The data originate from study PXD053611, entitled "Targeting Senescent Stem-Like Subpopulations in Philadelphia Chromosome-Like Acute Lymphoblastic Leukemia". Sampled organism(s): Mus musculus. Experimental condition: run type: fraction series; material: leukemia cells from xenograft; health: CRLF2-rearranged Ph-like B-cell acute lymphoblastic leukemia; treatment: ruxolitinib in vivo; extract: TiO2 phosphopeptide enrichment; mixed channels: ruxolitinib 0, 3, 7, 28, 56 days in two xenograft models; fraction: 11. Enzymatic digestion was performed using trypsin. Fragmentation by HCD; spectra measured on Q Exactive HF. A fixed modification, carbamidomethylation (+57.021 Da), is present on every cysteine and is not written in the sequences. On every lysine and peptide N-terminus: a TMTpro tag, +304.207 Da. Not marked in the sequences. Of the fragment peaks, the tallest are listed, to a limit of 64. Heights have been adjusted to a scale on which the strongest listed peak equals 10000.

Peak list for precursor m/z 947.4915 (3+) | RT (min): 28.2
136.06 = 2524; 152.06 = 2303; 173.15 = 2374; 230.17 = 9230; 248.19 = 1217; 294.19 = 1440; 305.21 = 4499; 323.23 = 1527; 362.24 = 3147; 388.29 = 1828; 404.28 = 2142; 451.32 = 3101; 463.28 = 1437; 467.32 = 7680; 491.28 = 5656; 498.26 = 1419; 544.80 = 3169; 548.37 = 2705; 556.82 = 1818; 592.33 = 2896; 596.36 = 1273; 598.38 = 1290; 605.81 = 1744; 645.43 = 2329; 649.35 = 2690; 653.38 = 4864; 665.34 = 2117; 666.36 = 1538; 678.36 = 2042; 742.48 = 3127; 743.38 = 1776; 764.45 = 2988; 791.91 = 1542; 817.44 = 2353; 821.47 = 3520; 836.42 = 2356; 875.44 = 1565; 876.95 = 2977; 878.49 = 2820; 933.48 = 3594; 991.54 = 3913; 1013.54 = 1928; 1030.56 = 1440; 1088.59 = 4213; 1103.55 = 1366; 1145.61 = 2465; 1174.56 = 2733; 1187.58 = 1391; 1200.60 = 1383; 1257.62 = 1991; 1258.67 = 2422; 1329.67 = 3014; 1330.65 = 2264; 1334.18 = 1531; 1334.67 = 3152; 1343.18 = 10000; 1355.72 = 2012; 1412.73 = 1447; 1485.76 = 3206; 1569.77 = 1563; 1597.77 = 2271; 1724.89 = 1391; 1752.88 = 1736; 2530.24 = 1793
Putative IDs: not identified
Neutral mass: 2839.453 Da